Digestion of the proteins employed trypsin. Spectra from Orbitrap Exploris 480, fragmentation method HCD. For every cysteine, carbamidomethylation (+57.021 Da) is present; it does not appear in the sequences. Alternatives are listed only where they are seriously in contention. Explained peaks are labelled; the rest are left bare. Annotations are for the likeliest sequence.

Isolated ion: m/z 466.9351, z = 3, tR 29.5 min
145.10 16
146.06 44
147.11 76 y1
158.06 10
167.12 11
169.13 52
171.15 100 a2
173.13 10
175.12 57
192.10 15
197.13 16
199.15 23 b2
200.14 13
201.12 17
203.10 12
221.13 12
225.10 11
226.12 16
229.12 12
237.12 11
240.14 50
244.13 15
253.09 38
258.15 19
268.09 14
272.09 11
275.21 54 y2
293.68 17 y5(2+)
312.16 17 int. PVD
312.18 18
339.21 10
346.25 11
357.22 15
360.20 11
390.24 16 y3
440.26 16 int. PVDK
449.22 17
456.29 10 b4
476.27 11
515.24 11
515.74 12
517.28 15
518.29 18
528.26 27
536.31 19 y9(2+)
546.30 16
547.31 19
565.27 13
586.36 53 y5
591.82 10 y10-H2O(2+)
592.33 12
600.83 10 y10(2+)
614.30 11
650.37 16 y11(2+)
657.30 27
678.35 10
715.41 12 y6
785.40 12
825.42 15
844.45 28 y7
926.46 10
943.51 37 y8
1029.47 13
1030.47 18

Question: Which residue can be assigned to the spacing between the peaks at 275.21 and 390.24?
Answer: The peaks are 115.03 apart, matching aspartate (D) with residue mass 115.03.

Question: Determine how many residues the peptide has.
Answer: 12 residues in total.

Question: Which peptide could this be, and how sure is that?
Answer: VVEKVEEPVDKK (prob. 99%)

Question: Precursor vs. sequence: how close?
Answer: The theoretical value, m/z 466.9328, yields a relative error of +4.9 ppm.

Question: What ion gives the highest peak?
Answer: Peak m/z 171.15 -> a2: the first 2 residues (VV), charge 1+, minus CO.

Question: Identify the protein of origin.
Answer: Ribosome-binding protein 1 (A0A8R2DL96), residues 188 to 199 (not unique: other genes encoding it, 2).